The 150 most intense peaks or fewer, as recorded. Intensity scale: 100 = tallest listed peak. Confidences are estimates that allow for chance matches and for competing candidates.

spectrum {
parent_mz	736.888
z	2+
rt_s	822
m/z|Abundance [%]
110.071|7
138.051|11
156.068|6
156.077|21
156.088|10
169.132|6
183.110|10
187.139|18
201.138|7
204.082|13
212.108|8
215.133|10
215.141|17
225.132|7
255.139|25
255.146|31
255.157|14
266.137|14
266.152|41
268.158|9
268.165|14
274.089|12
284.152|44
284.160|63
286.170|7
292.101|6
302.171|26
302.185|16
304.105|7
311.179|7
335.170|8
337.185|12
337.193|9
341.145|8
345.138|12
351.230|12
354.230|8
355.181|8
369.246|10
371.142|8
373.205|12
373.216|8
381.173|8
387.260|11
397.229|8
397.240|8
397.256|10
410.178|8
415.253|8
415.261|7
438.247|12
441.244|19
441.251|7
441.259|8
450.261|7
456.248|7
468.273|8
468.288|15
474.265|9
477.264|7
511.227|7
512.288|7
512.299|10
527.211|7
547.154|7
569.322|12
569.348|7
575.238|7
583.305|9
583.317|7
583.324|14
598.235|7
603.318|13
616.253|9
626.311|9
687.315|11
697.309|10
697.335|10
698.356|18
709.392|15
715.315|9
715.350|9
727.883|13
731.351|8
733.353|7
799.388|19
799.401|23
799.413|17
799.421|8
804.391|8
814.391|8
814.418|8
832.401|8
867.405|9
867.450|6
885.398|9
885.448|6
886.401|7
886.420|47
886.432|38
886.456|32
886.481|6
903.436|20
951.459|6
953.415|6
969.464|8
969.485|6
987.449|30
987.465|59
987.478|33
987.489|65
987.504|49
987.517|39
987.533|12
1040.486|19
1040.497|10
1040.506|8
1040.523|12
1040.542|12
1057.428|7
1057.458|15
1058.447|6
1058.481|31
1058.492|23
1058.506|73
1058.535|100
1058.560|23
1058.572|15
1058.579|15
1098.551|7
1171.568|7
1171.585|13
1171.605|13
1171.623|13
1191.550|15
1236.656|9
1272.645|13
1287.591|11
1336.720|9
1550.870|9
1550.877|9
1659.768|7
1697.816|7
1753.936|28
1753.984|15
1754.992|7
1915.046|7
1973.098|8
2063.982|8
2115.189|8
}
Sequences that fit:
* LSTIATSTDAASVVH: 99%
Formula: C62H105N17O24
Share of listed intensity explained: 24%
Taxon: Homo sapiens
Observed mass: 1471.761 Da
Order not shown by the fragments: L1-S2, S12-V13
Assignments: imm(H) at 110.071 | y_1 at 156.077 | b_2-18 at 183.110 | y_2 at 255.146 | b_3-18 at 284.160 | b_3 at 302.171 | internal DAAS at 345.138 | internal STIA at 373.205 | a_4 at 387.260 | b_4-18 at 397.240 | b_4 at 415.253 | y_4 at 441.244 | b_5-18 at 468.288 | y_5 at 512.299 | b_6-18 at 569.322 | y_6 at 583.324 | y_7 at 698.356 | parent-18^2+ at 727.883 | y_8 at 799.388 | y_9 at 886.432 | y_10-18 at 969.464 | y_10 at 987.478 | y_11-18 at 1040.497 | y_11 at 1058.506 | y_12 at 1171.605 | y_13 at 1272.645

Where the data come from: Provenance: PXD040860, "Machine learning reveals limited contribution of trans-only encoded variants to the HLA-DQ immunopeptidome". Sample species: Homo sapiens. Sample details: run type: fraction series; strain: IHW09060; material: HLA-homozygous B lymphoblastoid cells; medium: RPMI with 15% fetal bovine serum and sodium pyruvate; extract: HLA-DQ-bound peptides (SPVL3 antibody affinity eluate); fraction: RP-HPLC fraction 18. The peptides were not produced by a protease digestion step. Source instrument: TripleTOF 5600.